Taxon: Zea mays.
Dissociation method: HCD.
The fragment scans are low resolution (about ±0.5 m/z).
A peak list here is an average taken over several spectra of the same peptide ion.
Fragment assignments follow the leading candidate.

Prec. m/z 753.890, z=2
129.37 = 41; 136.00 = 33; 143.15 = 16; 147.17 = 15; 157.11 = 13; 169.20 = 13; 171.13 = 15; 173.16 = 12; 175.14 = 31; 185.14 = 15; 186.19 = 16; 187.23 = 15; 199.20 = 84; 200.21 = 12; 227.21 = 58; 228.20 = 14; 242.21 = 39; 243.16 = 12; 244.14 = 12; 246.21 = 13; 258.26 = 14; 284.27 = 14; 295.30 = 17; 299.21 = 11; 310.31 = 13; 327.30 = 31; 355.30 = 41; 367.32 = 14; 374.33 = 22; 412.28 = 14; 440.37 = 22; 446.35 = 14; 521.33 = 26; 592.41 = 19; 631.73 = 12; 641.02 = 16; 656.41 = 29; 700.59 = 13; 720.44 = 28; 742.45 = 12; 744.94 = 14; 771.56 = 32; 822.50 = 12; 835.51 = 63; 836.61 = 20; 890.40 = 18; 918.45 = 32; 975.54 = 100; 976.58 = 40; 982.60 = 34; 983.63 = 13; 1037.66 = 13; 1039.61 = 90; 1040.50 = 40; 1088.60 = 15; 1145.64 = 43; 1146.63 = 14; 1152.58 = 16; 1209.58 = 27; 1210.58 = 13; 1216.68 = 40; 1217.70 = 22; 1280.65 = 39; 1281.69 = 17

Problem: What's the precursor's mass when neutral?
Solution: It comes to 1505.765 Da, via (m/z − 1.00728) × 2.

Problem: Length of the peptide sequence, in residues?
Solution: A total of 14 residues.

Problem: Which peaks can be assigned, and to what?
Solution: 175.14: y1 +R; 246.21: y2 +A; 374.33: y3 +Q; 521.33: y4 +M[Oxidation]; 592.41: y5 +A; 720.44: y6 +Q; 835.51: y7 +D; 982.60: y8 +F; 1039.61: y9 +G; 1152.58: y10 +L; 1209.58: y11 +G; 1280.65: y12 +A; 641.02: y12^2; 227.21: b2 +IL; 355.30: b4 +AG; 157.11: y1-H2O; 199.20: a2; 327.30: a4; 440.37: a5; 744.94: prec-H2O^2; 836.61: y7 M+1; 983.63: y8 M+1; 1040.50: y9 M+1; 1210.58: y11 M+1; 1281.69: y12 M+1

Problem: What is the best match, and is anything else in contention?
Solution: ILAGLGFDQAM[Oxidation]QAR
ID confidence: 0.99

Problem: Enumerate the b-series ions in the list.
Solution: b2 and b4.

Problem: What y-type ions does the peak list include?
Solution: y1, y2, y3, y4, y5, y6, y7, y8, y9, y10, y11 and y12.

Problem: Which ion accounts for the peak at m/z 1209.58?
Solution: The ion at m/z 1209.58 is y11, corresponding to the last 11 residues (GLGFDQAMQAR), charge 1+.